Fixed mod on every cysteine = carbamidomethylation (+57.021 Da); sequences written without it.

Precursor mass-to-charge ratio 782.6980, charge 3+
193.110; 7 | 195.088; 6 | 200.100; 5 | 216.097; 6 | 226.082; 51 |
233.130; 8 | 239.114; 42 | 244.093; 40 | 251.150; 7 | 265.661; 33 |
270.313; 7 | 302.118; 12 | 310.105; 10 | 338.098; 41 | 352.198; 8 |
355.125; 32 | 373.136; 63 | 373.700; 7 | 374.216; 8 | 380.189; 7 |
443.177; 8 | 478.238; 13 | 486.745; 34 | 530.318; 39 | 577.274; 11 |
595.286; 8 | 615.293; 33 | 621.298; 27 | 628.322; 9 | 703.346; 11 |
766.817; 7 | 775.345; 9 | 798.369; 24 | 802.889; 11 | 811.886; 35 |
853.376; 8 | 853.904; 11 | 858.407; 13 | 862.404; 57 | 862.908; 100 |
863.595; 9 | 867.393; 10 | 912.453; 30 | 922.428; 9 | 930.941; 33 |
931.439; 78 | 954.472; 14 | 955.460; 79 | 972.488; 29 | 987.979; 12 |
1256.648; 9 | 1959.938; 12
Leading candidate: ENELHTSMMTSLPETDAQRR
Confidence in the match: probable, 90%
Modified residues: none
Molecular formula: C94H156N30O36S2
Precursor mass error: -0.8 ppm
Intensity explained: 66%
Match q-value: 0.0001
Precursor neutral mass: 2345.072 Da
Residues whose order the peaks leave open: E1-N2, S7-L12, P13-E14, T15-D16, A17-R20
Labelled peaks: 862.908: y15²⁺+i, 955.460: y8-NH3, 373.136: b3, 862.404: y15²⁺, 226.082: b2-H2O, 239.114: int HT, 244.093: b2, 530.318: y4, 811.886: y14²⁺, 486.745: y8²⁺, 265.661: y4²⁺, 930.941: y16²⁺, 355.125: b3-H2O, 972.488: y8, 954.472: y8-H2O, 858.407: y7-NH3, 478.238: y8-NH3²⁺, 802.889: y14-H2O²⁺, 853.904: y15-NH3²⁺, 922.428: y16-NH3²⁺, 628.322: y5-NH3, 443.177: int PETD, 352.198: int LHT, 251.150: int LH, 373.700: y6²⁺, 216.097: a2

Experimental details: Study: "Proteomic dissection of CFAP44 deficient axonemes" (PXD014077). The sample was obtained from Leishmania mexicana MHOM/GT/2001/U1103. Promastigotes extracted with 1% octylglucoside, then 1M NaCl; flagellar skeletons purified by sucrose gradient centrifugation; FASP tryptic digestion; LC-MS/MS on Q Exactive; label-free quantitation (SINQ). Experimental condition: strain: MHOM/GT/2001/U1103 Cas9 T7; material: flagellar skeletons (axonemes) of promastigotes; genotype: parental (Cas9 T7); extract: detergent- and salt-insoluble flagellar skeleton fraction. Proteolysis: trypsin. MS/MS on Q Exactive, fragmentation by HCD.